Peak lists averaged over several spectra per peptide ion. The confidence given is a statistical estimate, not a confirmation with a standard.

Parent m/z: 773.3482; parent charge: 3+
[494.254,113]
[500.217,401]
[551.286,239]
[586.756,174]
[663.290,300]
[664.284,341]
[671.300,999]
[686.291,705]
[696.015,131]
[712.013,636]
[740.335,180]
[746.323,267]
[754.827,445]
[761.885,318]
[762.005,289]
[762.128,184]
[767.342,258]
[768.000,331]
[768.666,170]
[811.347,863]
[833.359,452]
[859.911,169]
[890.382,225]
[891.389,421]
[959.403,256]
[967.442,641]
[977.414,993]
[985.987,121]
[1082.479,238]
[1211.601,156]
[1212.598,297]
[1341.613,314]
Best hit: HAGAYWFGSPNYGVFTWDDK
Posterior probability: 0.90
Formula: C111H140N26O30 | Calculated mass: 2317.0229 Da | Backbone bonds with an ion: 8 of 19
Interpreted peaks: {"664.284": "y5", "811.347": "y6", "967.442": "y8", "671.300": "y11 2+", "500.217": "b5", "686.291": "b6", "833.359": "b7", "890.382": "b8", "977.414": "b9", "959.403": "b9-H2O", "767.342": "parent-H2O 3+"}

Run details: The sample originates from Zea mays. The experiment used CID for fragmentation.